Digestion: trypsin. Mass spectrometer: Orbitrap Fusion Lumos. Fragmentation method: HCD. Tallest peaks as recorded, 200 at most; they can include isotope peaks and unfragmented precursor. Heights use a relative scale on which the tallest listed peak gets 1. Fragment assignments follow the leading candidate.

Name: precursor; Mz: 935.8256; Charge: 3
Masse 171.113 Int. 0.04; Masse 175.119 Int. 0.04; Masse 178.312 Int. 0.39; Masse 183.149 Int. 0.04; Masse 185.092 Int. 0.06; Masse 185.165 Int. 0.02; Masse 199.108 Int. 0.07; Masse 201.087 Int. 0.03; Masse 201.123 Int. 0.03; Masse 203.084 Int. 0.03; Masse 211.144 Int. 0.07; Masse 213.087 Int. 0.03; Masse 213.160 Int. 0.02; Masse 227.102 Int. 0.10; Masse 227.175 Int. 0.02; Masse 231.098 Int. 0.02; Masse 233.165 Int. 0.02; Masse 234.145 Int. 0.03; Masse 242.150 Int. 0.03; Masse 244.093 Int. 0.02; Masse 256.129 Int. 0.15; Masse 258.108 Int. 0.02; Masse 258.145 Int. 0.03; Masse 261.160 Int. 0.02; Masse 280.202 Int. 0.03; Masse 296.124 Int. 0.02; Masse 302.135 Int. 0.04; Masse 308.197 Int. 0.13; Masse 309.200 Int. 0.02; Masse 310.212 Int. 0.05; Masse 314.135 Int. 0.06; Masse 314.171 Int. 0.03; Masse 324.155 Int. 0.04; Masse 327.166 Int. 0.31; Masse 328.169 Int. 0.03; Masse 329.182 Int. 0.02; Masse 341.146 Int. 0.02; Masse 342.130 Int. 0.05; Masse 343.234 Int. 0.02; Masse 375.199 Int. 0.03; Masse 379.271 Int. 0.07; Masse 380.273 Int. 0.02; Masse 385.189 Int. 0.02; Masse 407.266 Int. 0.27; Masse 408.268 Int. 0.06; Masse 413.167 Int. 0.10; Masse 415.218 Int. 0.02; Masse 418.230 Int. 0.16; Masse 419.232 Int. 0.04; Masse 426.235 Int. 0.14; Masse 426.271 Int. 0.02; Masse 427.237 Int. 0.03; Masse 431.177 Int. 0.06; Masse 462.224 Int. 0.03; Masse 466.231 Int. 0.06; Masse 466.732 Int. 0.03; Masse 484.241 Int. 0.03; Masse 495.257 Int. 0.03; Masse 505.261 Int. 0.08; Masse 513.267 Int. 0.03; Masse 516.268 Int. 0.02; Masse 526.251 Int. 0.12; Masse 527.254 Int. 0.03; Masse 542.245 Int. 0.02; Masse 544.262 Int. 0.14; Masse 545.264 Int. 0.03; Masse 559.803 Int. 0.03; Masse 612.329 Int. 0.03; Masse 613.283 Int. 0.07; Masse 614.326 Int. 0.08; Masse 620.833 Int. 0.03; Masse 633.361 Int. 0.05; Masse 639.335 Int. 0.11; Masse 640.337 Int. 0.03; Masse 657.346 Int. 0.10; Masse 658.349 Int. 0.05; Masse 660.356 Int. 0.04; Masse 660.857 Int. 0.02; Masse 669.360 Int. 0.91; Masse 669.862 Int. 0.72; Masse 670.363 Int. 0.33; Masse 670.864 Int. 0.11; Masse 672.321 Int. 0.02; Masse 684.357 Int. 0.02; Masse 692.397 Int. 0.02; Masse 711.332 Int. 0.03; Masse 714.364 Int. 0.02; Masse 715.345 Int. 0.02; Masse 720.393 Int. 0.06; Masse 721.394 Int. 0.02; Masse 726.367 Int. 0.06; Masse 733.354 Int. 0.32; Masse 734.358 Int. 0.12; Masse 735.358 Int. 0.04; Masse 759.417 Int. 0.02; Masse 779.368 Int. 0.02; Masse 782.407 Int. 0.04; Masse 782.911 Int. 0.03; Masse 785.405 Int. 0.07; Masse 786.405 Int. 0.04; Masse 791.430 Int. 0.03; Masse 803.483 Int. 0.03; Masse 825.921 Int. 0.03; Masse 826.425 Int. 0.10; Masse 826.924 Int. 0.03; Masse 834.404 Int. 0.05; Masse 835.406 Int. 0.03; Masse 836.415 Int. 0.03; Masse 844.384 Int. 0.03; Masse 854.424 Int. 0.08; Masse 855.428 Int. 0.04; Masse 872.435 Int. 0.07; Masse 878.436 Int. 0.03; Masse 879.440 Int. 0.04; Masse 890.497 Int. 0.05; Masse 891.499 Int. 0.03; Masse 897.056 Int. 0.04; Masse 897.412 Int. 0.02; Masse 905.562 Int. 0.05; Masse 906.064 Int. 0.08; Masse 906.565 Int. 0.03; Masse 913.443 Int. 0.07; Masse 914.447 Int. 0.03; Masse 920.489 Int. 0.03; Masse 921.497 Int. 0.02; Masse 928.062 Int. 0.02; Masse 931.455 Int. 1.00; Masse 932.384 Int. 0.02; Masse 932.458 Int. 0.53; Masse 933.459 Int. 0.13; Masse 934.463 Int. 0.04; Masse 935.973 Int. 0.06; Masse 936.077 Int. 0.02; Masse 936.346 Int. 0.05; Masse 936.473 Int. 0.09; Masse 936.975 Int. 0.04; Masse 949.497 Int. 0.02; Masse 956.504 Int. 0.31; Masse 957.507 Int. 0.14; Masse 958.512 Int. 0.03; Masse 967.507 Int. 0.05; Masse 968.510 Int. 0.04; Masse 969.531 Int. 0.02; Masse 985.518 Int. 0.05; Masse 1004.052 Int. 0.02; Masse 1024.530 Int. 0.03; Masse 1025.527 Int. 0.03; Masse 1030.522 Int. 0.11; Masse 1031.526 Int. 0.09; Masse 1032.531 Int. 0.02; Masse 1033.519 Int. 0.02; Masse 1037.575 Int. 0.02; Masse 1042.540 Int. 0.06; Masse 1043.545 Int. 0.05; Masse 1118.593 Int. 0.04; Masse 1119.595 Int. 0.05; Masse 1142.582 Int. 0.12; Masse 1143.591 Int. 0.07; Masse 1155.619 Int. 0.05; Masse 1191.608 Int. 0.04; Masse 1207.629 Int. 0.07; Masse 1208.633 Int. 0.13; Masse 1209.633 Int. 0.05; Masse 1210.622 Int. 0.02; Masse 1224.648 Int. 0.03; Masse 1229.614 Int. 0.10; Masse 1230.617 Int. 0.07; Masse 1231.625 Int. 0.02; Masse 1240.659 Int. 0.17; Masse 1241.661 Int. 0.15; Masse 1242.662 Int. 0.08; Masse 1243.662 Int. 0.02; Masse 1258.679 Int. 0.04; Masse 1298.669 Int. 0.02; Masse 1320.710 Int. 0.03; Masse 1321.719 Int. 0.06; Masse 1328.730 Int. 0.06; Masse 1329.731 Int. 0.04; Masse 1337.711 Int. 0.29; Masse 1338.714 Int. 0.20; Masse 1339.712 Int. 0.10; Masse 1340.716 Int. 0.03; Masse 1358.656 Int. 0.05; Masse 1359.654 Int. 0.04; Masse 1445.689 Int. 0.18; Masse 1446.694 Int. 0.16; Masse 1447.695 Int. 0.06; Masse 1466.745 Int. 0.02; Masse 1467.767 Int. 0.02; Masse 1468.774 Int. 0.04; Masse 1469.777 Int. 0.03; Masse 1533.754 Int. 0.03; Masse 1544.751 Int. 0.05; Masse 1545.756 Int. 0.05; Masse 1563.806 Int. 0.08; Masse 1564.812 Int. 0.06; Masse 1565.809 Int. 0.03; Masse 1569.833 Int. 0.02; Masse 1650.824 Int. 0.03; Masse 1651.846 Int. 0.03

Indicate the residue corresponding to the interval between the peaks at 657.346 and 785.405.
The step is 128.059; glutamine (Q) has residue mass 128.059 and matches it.

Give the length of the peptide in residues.
Number of residues: 27.

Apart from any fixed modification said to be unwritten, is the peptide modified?
No, there is none to report.

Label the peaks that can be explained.
171.113 internal IG | 183.149 internal PL-28 | 185.092 internal SP | 185.165 internal LV-28 | 199.108 internal PT | 201.087 internal EA | 201.123 internal SI | 211.144 internal PL | 213.087 b2-18 | 213.160 internal LV | 227.102 internal PE | 227.175 internal LL | 231.098 b2 | 234.145 y2 | 242.150 internal LQ | 258.145 internal SIG | 296.124 internal SPE-18 | 302.135 internal TEA | 308.197 internal PPL | 309.200 internal PPL M+1 | 310.212 internal PLV | 314.135 internal SPE | 314.171 internal EAL | 324.155 internal PEP | 329.182 internal LQS | 342.130 b3-18 | 407.266 internal PPLV | 408.268 internal PPLV M+1 | 413.167 b4-18 | 415.218 internal TEAL | 418.230 y4 | 419.232 y4 M+1 | 426.271 internal ALLQ | 431.177 b4 | 466.231 y9^2 | 466.732 y9^2 M+1 | 505.261 y5 | 516.268 a5 | 526.251 b5-18 | 527.254 b5-18 M+1 | 544.262 b5 | 545.264 b5 M+1 | 620.833 y12^2 | 633.361 internal PEPPLV | 639.335 b6-18 | 640.337 b6-18 M+1 | 657.346 b6 | 658.349 b6 M+1 | 660.356 y13-18^2 | 660.857 y13-18^2 M+1 | 669.360 y13^2 | 669.862 y13^2 M+1 | 670.363 y13^2 M+2 | 670.864 y13^2 M+3 | 715.345 y7-18 | 733.354 y7 | 734.358 y7 M+1 | 735.358 y7 M+2 | 782.407 y15^2 | 782.911 y15^2 M+1 | 785.405 b7 | 786.405 b7 M+1 | 825.921 y16^2 | 834.404 y8 | 835.406 y8 M+1 | 854.424 b8-18 | 855.428 b8-18 M+1 | 872.435 b8 | 913.443 y9-18 | 914.447 y9-18 M+1 | 931.455 y9 | 932.458 y9 M+1 | 933.459 y9 M+2 | 934.463 y9 M+3 | 985.518 b9 | 1024.530 b10-18 | 1025.527 b10-18 M+1 | 1030.522 y10 | 1031.526 y10 M+1 | 1032.531 y10 M+2 | 1042.540 b10 | 1043.545 b10 M+1 | 1155.619 b11 | 1224.648 b12-18 | 1240.659 y12 | 1241.661 y12 M+1 | 1242.662 y12 M+2 | 1243.662 y12 M+3 | 1337.711 y13 | 1338.714 y13 M+1 | 1339.712 y13 M+2 | 1340.716 y13 M+3 | 1466.745 y14 | 1563.806 y15 | 1564.812 y15 M+1 | 1565.809 y15 M+2

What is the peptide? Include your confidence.
- ETEALLQSIGISPEPPLVPTPMSPSSK | firm

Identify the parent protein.
Isoform 2 of Cytoplasmic dynein 1 intermediate chain 1 (DYNC1I1, O14576-2), residues 58 to 84; it is shared, with other genes numbering 1.

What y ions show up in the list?
y2, y4, y5, y7, y8, y9, y10, y12, y13, y14, y15 and y16.

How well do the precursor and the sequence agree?
By calculation the m/z is 935.8245, which means an error of +1.1 ppm.

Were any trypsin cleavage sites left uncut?
No missed sites.